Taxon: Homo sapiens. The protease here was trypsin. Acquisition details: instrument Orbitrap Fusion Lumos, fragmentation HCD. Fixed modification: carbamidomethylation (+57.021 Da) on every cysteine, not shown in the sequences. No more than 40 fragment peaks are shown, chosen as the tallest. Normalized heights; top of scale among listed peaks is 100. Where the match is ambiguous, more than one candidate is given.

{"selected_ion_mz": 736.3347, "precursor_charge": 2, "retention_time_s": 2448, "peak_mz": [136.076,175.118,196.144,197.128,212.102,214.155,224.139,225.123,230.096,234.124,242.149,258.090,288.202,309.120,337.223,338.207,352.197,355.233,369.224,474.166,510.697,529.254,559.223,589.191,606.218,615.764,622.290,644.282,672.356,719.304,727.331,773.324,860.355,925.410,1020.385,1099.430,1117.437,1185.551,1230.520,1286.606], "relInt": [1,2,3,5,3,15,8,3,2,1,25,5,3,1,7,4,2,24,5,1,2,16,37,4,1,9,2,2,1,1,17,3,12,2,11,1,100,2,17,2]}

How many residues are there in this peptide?
Peptide length = 12 residues.

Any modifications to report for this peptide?
No modification to report.

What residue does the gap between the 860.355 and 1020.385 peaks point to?
Spacing 160.030 -> cysteine (C) with carbamidomethylation, residue mass 160.031.

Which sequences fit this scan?
QLLPCSEDCPPR
Match confidence: firm

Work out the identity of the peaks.
175.118 y1
214.155 a2
224.139 b2-H2O
225.123 b2-NH3
230.096 int PC-CO
242.149 b2
258.090 int PC
337.223 b3-H2O
338.207 b3-NH3
352.197 y3-NH3
355.233 b3
369.224 y3
474.166 int PCSE
510.697 y8²⁺
529.254 y4
559.223 y9²⁺
589.191 int PCSED
615.764 y10²⁺
644.282 y5
727.331 prec-H2O²⁺
773.324 y6
860.355 y7
925.410 b8-H2O
1020.385 y8
1099.430 y9-H2O
1117.437 y9
1230.520 y10